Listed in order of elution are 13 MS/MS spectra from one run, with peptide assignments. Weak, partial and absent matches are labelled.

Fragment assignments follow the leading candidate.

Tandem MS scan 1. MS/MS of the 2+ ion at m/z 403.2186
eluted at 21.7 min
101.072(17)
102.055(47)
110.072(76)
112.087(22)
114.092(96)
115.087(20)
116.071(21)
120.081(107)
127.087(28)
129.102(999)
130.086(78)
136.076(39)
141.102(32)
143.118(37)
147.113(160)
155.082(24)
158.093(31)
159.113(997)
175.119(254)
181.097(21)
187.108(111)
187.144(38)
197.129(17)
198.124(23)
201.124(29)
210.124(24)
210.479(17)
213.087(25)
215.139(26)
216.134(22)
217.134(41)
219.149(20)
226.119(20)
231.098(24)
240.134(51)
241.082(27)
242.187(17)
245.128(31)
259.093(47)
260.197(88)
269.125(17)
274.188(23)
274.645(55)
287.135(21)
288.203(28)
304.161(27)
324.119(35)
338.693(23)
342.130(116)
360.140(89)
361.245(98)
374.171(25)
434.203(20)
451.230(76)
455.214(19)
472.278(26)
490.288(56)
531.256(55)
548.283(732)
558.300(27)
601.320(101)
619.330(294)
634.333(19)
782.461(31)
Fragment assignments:
147.113,y1 +K
260.197,y2 +L
361.245,y3 +T
490.288,y4 +E
619.330,y5 +E
187.108,b2 +SV
129.102,y1-18
130.086,y1-17
242.187,y2-18
472.278,y4-18
601.320,y5-18
159.113,a2
342.130,int EET-18
360.140,int EET
102.055,immonium E
Peptide: SVEETLK (95%)

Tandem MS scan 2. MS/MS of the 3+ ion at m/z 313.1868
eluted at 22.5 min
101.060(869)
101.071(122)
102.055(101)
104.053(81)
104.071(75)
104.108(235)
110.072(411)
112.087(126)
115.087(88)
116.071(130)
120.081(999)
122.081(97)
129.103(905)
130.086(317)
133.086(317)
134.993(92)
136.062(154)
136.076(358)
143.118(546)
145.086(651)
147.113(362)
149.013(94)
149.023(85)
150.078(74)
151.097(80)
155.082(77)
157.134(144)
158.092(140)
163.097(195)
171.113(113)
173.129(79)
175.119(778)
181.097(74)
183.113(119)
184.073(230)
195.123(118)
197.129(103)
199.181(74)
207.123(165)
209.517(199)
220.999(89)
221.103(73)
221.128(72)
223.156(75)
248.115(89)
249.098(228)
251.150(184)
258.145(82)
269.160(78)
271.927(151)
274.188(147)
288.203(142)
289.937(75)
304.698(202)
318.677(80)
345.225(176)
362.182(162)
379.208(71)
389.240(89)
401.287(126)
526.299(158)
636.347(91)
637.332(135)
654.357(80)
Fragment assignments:
147.113,y1 +K
389.240,y3 +LE
195.123,y3^2+
526.299,y4 +H
654.357,y5 +Q
129.103,y1-18
130.086,y1-17
258.145,y2-18
636.347,y5-18
637.332,y5-17
318.677,y5-18^2+
157.134,a2
101.071,immonium Q
102.055,immonium E
110.072,immonium H
Peptide: LAVQHLEK (80%)

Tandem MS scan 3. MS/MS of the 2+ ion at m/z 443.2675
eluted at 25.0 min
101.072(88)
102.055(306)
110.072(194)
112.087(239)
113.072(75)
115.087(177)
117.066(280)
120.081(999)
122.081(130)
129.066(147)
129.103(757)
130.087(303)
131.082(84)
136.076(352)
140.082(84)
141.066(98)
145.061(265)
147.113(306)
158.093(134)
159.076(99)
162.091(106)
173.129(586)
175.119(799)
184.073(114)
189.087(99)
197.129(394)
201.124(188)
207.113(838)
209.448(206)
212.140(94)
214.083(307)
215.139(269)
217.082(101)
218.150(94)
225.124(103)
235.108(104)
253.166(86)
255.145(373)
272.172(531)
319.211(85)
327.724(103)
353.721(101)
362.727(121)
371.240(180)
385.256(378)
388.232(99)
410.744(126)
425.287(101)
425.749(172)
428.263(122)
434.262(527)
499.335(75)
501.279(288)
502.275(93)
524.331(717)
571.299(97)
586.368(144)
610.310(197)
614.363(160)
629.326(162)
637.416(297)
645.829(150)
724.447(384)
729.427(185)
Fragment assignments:
175.119,y1 +R
272.172,y2 +P
385.256,y3 +I
327.724,y5^2+ +IR
371.240,y6^2+ +S
145.061,b2 +GS
501.279,b5 +SIR
614.363,b6 +I
158.093,y1-17
255.145,y2-17
524.331,y4-17
637.416,y5-17
319.211,y5-17^2+
724.447,y6-17
362.727,y6-17^2+
214.083,b3-18
117.066,a2
586.368,a6
434.262,precursor-18^2+
112.087,immonium R-17
Peptide: GSSIRIPR (80%)

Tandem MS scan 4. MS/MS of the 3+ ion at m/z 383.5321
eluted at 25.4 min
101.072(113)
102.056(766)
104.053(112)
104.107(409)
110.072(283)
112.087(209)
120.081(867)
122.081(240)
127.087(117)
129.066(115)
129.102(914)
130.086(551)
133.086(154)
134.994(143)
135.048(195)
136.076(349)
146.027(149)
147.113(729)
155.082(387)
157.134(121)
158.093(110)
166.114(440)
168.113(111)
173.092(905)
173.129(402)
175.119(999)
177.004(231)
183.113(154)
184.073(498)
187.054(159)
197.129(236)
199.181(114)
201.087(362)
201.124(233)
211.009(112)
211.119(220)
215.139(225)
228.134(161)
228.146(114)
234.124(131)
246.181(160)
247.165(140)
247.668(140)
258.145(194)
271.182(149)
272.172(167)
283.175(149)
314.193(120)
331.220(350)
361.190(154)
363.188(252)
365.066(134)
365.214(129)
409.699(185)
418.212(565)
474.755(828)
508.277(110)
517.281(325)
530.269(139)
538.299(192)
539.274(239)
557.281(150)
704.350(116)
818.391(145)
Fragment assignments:
175.119,y1 +R
331.220,y2 +R
166.114,y2^2+
361.190,y5^2+ +FQD
418.212,y6^2+ +N
474.755,y7^2+ +I
539.274,y8^2+ +E
201.087,b2 +AE
158.093,y1-17
314.193,y2-17
704.350,y5-17
818.391,y6-17
409.699,y6-17^2+
530.269,y8-18^2+
173.092,a2
101.072,immonium Q
102.056,immonium E
112.087,immonium R-17
120.081,immonium F
Peptide: AEINFQDRR (95%)

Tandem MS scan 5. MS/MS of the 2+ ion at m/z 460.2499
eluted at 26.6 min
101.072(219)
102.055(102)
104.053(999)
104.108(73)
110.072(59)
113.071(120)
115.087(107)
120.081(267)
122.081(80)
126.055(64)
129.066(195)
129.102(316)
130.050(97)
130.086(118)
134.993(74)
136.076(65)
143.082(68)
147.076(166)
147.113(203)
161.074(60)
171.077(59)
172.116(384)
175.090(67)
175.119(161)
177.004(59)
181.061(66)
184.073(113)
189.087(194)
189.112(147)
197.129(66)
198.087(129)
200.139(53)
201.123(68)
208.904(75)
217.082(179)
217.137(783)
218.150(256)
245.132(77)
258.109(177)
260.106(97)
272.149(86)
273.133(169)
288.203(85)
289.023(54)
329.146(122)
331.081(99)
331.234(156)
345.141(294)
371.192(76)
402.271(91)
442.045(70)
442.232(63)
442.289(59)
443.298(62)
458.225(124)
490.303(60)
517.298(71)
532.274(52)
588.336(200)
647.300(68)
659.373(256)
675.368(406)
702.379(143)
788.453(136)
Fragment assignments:
147.113,y1 +K
218.150,y2 +A
331.234,y3 +I
588.336,y5 +EQ
675.368,y6 +S
788.453,y7 +L
245.132,b2 +ML
129.102,y1-18
130.086,y1-17
200.139,y2-18
201.123,y2-17
217.137,a2
345.141,int SEQ
371.192,int EQI
442.232,int EQIA
458.225,int LSEQ
101.072,immonium Q
102.055,immonium E
104.053,immonium M
Peptide: MLSEQIAK (95%)
Probably co-isolated: AGMAADALAK, charge 2, m/z 459.74; its peaks: b2 129.066, b3 260.106, y4 402.271, y5 517.298, y7 659.373

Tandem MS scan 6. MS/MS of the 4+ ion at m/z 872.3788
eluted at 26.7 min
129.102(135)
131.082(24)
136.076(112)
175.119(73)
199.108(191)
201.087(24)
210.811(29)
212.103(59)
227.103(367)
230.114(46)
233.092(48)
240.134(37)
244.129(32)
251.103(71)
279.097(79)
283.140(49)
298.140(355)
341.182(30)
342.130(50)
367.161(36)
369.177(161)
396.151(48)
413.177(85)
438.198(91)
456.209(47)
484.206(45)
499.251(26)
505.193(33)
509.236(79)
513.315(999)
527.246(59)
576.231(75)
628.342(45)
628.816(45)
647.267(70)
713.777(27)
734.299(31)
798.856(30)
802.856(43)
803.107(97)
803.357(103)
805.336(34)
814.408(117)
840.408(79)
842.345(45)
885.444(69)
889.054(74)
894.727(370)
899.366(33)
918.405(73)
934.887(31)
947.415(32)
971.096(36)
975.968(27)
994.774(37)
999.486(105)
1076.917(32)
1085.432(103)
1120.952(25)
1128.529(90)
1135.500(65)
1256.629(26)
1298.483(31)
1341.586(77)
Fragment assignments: none
Peptide: no peptide assigned

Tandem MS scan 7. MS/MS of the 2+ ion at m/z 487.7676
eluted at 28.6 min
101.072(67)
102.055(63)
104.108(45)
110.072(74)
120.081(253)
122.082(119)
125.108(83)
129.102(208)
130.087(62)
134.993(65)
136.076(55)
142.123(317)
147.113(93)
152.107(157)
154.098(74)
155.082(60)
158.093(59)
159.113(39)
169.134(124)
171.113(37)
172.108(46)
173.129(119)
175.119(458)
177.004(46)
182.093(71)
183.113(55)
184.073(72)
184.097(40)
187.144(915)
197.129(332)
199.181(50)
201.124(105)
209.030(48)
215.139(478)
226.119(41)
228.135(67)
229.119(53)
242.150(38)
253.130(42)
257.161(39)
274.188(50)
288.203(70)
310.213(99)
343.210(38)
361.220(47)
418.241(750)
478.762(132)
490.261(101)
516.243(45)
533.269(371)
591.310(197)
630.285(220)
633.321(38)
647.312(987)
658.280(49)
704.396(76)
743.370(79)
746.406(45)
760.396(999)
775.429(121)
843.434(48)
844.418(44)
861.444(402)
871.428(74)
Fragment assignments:
175.119,y1 +R
274.188,y2 +V
361.220,y3 +S
418.241,y4 +G
533.269,y5 +D
647.312,y6 +N
760.396,y7 +L
861.444,y8 +T
215.139,b2 +LT
158.093,y1-17
257.161,y2-17
343.210,y3-18
516.243,y5-17
630.285,y6-17
743.370,y7-17
843.434,y8-18
844.418,y8-17
197.129,b2-18
310.213,b3-18
187.144,a2
478.762,precursor-18^2+
228.135,int LN
Peptide: LTLNDGSVR (99%)

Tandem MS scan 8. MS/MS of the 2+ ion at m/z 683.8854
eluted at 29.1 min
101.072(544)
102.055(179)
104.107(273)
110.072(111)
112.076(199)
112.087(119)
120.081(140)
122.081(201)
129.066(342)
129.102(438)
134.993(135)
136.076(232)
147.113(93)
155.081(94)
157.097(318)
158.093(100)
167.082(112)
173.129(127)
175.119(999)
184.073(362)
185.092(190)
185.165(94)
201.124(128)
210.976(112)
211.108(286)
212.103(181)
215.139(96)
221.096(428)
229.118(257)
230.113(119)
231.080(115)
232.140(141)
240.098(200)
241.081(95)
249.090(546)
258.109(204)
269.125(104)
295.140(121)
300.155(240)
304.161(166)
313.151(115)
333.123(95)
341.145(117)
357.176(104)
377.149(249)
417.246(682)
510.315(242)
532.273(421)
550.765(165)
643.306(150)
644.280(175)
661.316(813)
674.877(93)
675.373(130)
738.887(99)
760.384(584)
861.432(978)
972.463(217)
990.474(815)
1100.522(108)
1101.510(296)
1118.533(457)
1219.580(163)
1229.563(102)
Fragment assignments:
175.119,y1 +R
229.118,b2 +[+42.0106]-SV
300.155,b3 +A
357.176,b4 +G
158.093,y1-17
510.315,y4-17
211.108,b2-18
102.055,a1
201.124,a2
674.877,precursor-18^2+
675.373,precursor-17^2+
101.072,immonium Q
112.087,immonium R-17
Peptide: [+42.0106]-SVAGQANGIPVRR (45%)
Probably co-isolated: M[+15.9949]TQETVEDLER, charge 2, m/z 683.81; its peaks: b2 249.090, y2 304.161, b3 377.149, y3 417.246, y4 532.273, y5 661.316, y6 760.384, y7 861.432, y8 990.474, y9 1118.533, y10 1219.580

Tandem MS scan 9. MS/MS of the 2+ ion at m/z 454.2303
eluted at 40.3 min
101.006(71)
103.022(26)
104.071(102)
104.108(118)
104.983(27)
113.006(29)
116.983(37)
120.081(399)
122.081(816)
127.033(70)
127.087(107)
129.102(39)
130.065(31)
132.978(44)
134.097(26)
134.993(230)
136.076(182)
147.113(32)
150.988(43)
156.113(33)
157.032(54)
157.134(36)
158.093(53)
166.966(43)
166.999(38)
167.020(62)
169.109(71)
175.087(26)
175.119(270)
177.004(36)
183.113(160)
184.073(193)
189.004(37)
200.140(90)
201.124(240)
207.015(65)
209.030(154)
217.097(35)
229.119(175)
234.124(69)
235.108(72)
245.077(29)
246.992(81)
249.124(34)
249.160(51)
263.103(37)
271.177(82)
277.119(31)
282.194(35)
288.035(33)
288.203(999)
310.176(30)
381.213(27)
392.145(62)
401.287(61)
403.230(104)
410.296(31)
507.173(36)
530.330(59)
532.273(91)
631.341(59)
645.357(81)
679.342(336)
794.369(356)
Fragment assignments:
175.119,y1 +R
288.203,y2 +I
403.230,y3 +D
532.273,y4 +E
679.342,y5 +F
794.369,y6 +D
229.119,b2 +ID
158.093,y1-17
271.177,y2-17
201.124,a2
235.108,int DF-28
245.077,int ED
249.124,int FE-28
263.103,int DF
277.119,int FE
392.145,int DFE
507.173,int DFED
120.081,immonium F
Peptide: IDFEDIR (90%)

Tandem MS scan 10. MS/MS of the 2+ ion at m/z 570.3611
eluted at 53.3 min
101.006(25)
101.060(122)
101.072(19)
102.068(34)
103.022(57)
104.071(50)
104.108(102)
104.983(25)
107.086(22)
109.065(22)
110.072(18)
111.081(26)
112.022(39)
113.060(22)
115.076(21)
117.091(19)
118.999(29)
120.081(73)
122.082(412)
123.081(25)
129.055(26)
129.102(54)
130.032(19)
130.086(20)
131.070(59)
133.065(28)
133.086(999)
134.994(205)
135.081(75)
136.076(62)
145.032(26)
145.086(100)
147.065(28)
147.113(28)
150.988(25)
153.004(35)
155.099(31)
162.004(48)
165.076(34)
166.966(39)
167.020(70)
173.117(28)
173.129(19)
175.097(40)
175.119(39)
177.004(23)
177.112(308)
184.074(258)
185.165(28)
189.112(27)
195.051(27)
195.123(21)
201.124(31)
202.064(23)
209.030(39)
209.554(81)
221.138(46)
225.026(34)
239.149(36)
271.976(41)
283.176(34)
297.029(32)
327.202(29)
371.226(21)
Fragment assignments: none
Peptide: none found

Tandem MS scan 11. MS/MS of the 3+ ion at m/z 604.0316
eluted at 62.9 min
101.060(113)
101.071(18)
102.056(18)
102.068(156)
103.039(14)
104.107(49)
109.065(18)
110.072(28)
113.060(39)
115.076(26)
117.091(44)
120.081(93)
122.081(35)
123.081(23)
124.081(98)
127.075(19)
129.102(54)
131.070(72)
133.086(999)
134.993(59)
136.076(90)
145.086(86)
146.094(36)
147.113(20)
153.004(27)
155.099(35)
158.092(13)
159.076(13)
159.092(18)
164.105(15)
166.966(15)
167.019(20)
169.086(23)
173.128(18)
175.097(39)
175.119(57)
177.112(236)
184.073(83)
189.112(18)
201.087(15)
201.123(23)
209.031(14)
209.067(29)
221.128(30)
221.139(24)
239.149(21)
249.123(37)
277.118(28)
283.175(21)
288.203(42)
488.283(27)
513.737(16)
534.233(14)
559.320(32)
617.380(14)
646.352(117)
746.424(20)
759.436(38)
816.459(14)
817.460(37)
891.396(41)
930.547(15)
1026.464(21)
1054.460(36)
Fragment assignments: none
Peptide: no peptide assigned
Some peaks fit a peptide that may have been co-isolated: TFDREGQGYISAAELR, charge 3, m/z 604.97; its peaks: y1 175.119, b2 249.123, y2 288.203, y4 488.283, y5 559.320, y6 646.352, y7 759.436, b8 891.396, b9 1054.460

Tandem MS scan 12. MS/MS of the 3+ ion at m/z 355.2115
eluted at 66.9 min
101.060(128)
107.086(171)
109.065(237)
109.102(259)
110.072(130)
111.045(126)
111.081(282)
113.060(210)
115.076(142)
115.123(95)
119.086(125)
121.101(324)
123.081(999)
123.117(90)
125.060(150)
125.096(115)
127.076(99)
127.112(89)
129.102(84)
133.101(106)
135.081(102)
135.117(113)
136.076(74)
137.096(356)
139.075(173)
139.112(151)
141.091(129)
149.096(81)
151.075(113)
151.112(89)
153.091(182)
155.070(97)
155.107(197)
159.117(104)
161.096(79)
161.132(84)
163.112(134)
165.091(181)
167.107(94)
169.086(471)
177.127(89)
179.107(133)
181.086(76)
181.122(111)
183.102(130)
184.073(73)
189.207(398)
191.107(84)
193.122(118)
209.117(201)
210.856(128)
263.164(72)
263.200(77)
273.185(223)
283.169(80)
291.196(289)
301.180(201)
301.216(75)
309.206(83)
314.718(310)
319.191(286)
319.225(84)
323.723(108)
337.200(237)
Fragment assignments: none
Peptide: none found

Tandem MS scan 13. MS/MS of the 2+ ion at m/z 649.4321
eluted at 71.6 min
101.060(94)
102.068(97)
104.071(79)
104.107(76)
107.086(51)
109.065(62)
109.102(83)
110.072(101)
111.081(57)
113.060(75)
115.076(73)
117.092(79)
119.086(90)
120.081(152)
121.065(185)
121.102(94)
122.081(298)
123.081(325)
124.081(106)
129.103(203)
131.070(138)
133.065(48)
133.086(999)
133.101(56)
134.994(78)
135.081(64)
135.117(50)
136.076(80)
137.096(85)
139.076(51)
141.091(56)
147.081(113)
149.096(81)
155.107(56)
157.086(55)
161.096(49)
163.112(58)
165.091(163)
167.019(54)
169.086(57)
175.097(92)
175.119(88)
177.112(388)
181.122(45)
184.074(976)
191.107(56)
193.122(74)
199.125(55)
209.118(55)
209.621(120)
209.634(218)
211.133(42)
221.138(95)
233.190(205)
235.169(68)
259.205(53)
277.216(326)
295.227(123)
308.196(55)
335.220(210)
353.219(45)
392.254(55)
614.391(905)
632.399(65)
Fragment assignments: none
Peptide: not identified

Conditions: Material from Macrostomum lignano was analysed. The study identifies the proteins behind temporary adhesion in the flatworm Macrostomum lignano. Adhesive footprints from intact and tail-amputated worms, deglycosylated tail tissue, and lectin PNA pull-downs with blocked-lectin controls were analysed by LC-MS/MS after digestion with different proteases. Footprint, tail tissue or PNA pull-down proteins reduced (DTT), alkylated (iodoacetamide), digested with trypsin, chymotrypsin, V8, LysC or LysN, ZipTip C18 cleanup; nano-HPLC C18 column coupled to Q Exactive. Experimental condition: strain: DV1. Digestion was done with trypsin. Spectra were acquired by HCD fragmentation; the instrument was Q Exactive.